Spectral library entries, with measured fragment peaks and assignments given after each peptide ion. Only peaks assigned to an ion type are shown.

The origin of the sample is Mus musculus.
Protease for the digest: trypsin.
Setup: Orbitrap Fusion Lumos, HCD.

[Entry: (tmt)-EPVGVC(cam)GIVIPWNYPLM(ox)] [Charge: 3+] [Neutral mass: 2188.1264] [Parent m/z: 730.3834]
m/e	I(rel)	ion
133.043	9	C(cam) immonium
136.076	10	Y immonium
166.053	29	y1
183.149	19	IP-28 internal
211.144	14	IP internal
218.059	8	C(cam)G internal
230.170	12	whole tag
256.144	12	PW-28 internal
279.137	15	y2
284.139	26	PW internal
301.130	5	WN internal
312.192	10	y3-64
331.143	8	C(cam)GI internal
331.218	5	a1
359.213	22	b1
376.190	48	y3
398.182	46	PWN internal
456.266	5	b2
539.253	11	y4
555.334	23	b3
561.245	16	PWNY internal
612.356	68	b4
683.429	13	a5
711.424	49	b5
871.454	20	b6
928.476	100	b7
1013.565	14	a8
1041.559	35	b8
1140.629	21	b9
1253.713	8	b10
1254.716	10	b10 13C
Estimated confidence: firm, 99%

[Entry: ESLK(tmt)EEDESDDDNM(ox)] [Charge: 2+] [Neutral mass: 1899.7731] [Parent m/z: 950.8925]
m/e	I(rel)	ion
166.053	34	y1
185.055	7	SD-18 internal
199.071	23	b2-18
203.066	8	SD internal
217.082	13	b2
230.170	58	whole tag
231.061	15	DD internal
245.076	18	ED internal
262.086	10	y2-18
263.070	22	y2-17
280.096	33	y2
318.093	7	SDD internal
346.089	13	DDD internal
378.097	9	y3-17
487.308	10	K(tmt)E internal
558.381	8	SLK(tmt) internal
659.429	21	a4
669.413	23	b4-18
687.424	52	b4
731.378	18	K(tmt)EED internal
788.472	18	a5
798.456	29	b5-18
816.467	45	b5
917.513	19	a6
927.499	31	b6-18
945.510	41	b6
1042.525	59	b7-18
1060.536	100	b7
1161.583	25	a8
1171.566	16	b8-18
1189.578	42	b8
1248.613	8	a9
1258.600	9	b9-18
1276.607	10	b9
1373.627	17	b10-18
1391.635	26	b10
1488.650	8	b11-18
1506.667	19	b11
1603.679	8	b12-18
1621.689	18	b12
Estimated confidence: firm, 99%

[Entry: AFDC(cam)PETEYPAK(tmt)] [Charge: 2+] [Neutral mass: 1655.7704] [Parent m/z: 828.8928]
m/e	I(rel)	ion
120.081	11	F immonium
133.043	8	C(cam) immonium
136.075	3	Y immonium
191.118	20	a2
199.107	7	PE-28 internal
203.102	2	ET-28 internal
213.087	3	ET-18 internal
219.113	16	b2
227.102	13	PE internal
230.170	13	whole tag
231.097	6	ET internal
248.070	2	DC(cam)-28 internal
258.090	2	C(cam)P internal
263.103	7	FD internal
276.064	4	DC(cam) internal
310.139	7	PET-18 internal
328.150	10	PET internal
334.140	14	b3
376.276	35	y1
387.133	6	C(cam)PE internal
394.160	3	TEY internal
423.133	3	FDC(cam) internal
447.313	9	y2
457.193	6	PETE internal
494.170	2	b4
526.355	2	y3-18
544.366	100	y3
620.256	2	PETEY internal
707.429	34	y4
836.471	10	y5
937.519	12	y6
938.522	13	y6 13C
1048.550	1	y7-18
1066.559	4	y7
1163.614	8	y8
Estimated confidence: firm, 99%

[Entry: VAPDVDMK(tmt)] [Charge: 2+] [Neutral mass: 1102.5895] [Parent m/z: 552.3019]
m/e	I(rel)	ion
141.102	4	AP-28 internal
143.118	9	a2
169.097	2	AP internal
171.113	5	b2
185.092	26	PD-28 internal
187.108	6	DV-28 internal
213.087	85	PD internal
215.103	3	DV internal
230.170	22	whole tag
284.124	5	APD internal
312.155	13	PDV internal
330.130	3	DVD internal
355.198	2	a4
376.276	45	y1
383.192	1	b4
427.182	18	PDVD internal
458.244	1	y6-18^2+
467.249	12	y6^2+
502.769	1	y7^2+
507.316	91	y2
558.222	1	PDVDM internal
604.332	2	y3-18
622.343	100	y3
703.400	1	y4-18
721.411	64	y4
818.427	5	y5-18
819.412	1	y5-17
836.438	82	y5
933.490	15	y6
Estimated confidence: firm, 99%